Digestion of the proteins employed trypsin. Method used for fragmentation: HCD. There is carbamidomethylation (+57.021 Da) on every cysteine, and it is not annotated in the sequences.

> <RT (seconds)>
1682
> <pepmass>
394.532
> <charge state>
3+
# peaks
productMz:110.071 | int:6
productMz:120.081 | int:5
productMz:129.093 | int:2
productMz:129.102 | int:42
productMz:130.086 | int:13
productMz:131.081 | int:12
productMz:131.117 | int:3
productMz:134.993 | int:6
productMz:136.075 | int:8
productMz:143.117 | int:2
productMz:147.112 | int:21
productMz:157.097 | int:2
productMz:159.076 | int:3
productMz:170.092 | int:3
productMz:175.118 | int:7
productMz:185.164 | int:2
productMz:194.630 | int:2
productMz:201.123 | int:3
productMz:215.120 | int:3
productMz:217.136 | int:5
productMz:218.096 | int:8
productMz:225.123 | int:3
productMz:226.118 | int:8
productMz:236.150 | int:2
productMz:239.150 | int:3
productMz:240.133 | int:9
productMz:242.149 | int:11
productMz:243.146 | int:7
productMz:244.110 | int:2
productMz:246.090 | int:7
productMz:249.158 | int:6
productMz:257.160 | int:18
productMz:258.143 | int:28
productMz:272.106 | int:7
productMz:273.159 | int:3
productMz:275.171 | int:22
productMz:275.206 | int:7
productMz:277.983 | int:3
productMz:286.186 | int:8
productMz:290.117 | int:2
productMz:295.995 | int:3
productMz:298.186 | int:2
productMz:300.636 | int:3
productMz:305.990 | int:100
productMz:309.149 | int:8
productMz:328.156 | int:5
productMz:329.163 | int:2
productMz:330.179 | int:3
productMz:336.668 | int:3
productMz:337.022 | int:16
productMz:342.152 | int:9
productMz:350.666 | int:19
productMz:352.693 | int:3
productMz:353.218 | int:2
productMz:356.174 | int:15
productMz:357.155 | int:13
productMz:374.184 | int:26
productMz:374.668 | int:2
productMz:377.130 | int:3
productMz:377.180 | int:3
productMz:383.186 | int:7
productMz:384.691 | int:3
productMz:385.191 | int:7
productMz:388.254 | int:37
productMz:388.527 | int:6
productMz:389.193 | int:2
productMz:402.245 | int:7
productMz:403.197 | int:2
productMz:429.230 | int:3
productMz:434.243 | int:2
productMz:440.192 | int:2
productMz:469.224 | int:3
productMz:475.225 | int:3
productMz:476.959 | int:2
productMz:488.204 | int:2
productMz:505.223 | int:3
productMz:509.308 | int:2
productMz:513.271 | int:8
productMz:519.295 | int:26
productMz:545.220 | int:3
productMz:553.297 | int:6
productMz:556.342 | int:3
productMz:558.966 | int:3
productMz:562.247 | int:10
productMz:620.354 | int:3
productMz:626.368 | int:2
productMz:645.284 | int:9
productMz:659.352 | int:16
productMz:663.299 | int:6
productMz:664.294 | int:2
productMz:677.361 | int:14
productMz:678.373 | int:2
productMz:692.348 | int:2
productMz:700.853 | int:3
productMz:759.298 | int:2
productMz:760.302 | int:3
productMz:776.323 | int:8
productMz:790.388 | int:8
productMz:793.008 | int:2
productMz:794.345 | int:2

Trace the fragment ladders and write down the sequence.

The 3+ precursor ion, m/z 394.532, has neutral mass 1180.574 Da.

y series, reading in from the C-terminus, initial value water plus a proton (19.018):
y1 147.112: +128.094 = K
y2 275.171: +128.059 = Q
y3 388.254: +113.083 = L/I
y4 519.295: +131.041 = M
y5 620.354: +101.059 = T
y6 677.361: +57.007 = G
Mass difference, last y ion to MH+: 504.22 = a gap, not read here

b ladder from the N-terminus, baseline proton = 1.007:
b2 243.146: +242.139 = a mass that would fit E + L/I, or K + N
b3 374.184: +131.038 = M
b4 505.223: +131.039 = M
b5 562.247: +57.024 = G
b6 663.299: +101.052 = T
b7 794.345: +131.046 = M
How far from the last b ion to MH+ minus water? 369.23 = a gap, not read here

What the steps support is {242.139}MMGTMLQK; they leave the rest open. Read L as L or I.

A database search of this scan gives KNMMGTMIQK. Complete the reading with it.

KN weighs 242.138, for the gap of 242.139.
Whole peptide: calculated 1180.577 Da, measured 1180.574.

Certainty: 0.99
Assigned peaks: 129.102 -> y1-H2O, 130.086 -> y1-NH3, 147.112 -> y1, 194.630 -> y3 2+, 226.118 -> b2-NH3, 243.146 -> b2, 244.110 -> b4-H2O 2+, 257.160 -> y2-H2O, 258.143 -> y2-NH3, 272.106 -> internal-MGT-H2O, 275.171 -> y2, 290.117 -> internal-MGT, 330.179 -> y6-H2O 2+, 356.174 -> b3-H2O, 357.155 -> b3-NH3, 374.184 -> b3, 377.130 -> internal-NMM, 388.254 -> y3, 388.527 -> precursor-H2O 3+, 403.197 -> internal-GTMI, 488.204 -> b4-NH3, 505.223 -> b4, 519.295 -> y4, 545.220 -> b5-NH3, 562.247 -> b5, 620.354 -> y5, 645.284 -> b6-H2O, 659.352 -> y6-H2O, 663.299 -> b6, 677.361 -> y6, 776.323 -> b7-H2O, 790.388 -> y7-H2O, 794.345 -> b7